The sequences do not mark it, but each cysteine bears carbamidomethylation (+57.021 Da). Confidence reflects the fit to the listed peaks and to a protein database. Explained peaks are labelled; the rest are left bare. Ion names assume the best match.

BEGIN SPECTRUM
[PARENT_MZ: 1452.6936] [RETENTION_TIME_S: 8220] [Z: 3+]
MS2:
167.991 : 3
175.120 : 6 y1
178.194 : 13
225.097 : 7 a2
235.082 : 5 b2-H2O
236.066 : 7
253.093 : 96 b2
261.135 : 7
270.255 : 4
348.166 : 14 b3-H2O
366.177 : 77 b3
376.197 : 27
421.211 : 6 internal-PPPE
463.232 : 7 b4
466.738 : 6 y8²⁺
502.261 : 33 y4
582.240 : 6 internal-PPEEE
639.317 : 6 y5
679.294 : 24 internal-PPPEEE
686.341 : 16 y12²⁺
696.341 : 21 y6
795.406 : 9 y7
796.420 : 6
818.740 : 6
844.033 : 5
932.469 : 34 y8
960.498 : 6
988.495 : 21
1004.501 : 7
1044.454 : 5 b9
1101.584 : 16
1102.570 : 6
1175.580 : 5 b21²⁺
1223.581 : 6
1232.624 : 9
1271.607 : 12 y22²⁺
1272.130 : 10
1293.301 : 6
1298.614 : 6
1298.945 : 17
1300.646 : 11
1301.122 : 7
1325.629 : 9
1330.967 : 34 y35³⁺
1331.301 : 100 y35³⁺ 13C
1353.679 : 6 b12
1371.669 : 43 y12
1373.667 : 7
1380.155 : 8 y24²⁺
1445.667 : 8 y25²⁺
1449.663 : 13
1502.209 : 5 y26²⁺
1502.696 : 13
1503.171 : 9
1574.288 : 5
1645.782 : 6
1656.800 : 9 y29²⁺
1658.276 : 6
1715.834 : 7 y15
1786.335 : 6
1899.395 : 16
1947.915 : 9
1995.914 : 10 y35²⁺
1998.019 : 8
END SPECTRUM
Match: DHLPPPEEEPLVLMCGPPPMIQYACLPNLDHVGHPTER
Confidence: probable, 90%
Mods: only the fixed ones | Chemical formula: C192H295N51O57S4 | Calculated mass: 4355.0636 Da | Share of listed intensity explained: 67% | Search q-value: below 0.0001 | Species: Homo sapiens | Precursor neutral mass: 4355.059 Da

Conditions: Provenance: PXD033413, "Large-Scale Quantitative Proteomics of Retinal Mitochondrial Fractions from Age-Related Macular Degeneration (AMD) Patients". organism=Homo sapiens. Digestion protease: trypsin. The data come from Orbitrap Fusion Lumos.